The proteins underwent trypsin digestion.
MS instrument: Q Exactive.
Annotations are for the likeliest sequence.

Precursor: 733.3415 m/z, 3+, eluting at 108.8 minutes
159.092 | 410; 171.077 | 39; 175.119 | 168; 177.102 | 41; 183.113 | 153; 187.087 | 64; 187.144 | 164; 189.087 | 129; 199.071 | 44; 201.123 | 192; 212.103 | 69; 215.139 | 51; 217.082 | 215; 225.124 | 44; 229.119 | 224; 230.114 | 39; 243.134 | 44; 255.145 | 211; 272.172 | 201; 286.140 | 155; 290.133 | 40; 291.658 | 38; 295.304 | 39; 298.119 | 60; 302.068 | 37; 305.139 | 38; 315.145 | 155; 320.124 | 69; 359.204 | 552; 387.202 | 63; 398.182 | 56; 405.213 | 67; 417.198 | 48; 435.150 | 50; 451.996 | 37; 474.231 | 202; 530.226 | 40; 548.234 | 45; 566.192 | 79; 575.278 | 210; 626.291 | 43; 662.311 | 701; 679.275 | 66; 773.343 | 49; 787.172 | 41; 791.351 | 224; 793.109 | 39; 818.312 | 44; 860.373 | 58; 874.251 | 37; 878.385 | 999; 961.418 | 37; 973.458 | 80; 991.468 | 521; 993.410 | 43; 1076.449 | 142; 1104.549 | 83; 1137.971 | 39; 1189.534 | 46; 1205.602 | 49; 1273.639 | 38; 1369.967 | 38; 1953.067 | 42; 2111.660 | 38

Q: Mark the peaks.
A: y1 = 175.119, y2 = 272.172, y3 = 359.204, y4 = 474.231, y5 = 575.278, y6 = 662.311, y7 = 791.351, y8 = 878.385, y9 = 991.468, y10 = 1104.549, y11 = 1205.602, b2 = 229.119, b3 = 286.140, b5 = 548.234, b6 = 679.275, b8 = 993.410, y2-NH3 = 255.145, y7-H2O = 773.343, y8-H2O = 860.373, y9-H2O = 973.458, b5-H2O = 530.226, b9-H2O = 1076.449, b10-H2O = 1189.534, a2 = 201.123, internal ST-H2O = 171.077, internal TL-CO = 187.144, internal ST = 189.087, internal SE-H2O = 199.071, internal QT-H2O = 212.103, internal TL = 215.139, internal SE = 217.082, internal QT = 230.114, internal WQ = 315.145, internal DGF = 320.124, internal LSES = 417.198, internal DGFD = 435.150, imm W = 159.092

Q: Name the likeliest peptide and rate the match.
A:
1) IDGFDMWQTLLSESTDSPR, 99%

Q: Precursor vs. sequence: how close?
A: The error is +1.3 ppm, given a calculated m/z of 733.3405.

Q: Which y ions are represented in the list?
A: y1, y2, y3, y4, y5, y6, y7, y8, y9, y10 and y11.

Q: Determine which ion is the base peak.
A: Assignment for m/z 878.385: y8, i.e. the last 8 residues (SESTDSPR), charge 1+.